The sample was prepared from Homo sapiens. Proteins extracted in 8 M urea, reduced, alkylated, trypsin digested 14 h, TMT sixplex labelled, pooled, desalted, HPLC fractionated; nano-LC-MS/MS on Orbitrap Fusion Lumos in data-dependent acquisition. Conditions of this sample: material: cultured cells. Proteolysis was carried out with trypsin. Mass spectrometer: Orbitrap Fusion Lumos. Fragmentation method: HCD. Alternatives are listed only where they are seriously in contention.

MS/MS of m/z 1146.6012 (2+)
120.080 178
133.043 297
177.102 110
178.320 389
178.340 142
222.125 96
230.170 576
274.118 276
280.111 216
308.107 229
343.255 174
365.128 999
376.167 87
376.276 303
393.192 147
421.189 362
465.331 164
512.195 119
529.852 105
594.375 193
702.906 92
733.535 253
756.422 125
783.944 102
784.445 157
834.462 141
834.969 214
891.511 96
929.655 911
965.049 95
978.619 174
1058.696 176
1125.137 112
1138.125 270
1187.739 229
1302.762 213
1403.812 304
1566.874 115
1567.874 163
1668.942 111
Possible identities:
1. GFC[Carbamidomethyl]FITYTDEEPVK[TMT6plex]K[TMT6plex]	99%
Mods: carbamidomethylation on C3, a TMT 6/10/11-plex tag on K14 and a TMT 6/10/11-plex tag on K15; Theoretical neutral mass: 2291.1914 Da; Error: -1.5 ppm; Matched intensity: 69%; Backbone bonds with an ion: 11 of 14; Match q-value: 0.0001; Species: Homo sapiens; Precursor neutral mass: 2291.188 Da; Order not shown by the fragments: G1-C3, P12-V13
Explained peaks: 376.276: y1, 733.535: y2, 929.655: y4, 1058.696: y5, 1187.739: y6, 1302.762: y7, 1403.812: y8, 1566.874: y9, 783.944: y9²⁺, 834.462: y10²⁺, 365.128: b3, 512.195: b4, 177.102: a2, 280.111: internal-FC[Carbamidomethyl]-CO, 308.107: internal-FC[Carbamidomethyl], 421.189: internal-C[Carbamidomethyl]FI, 120.080: F immonium, 133.043: C(cam) immonium, 230.170: cleaved tag, 784.445: y9²⁺ iso1, 834.969: y10²⁺ iso1, 1567.874: y9 iso1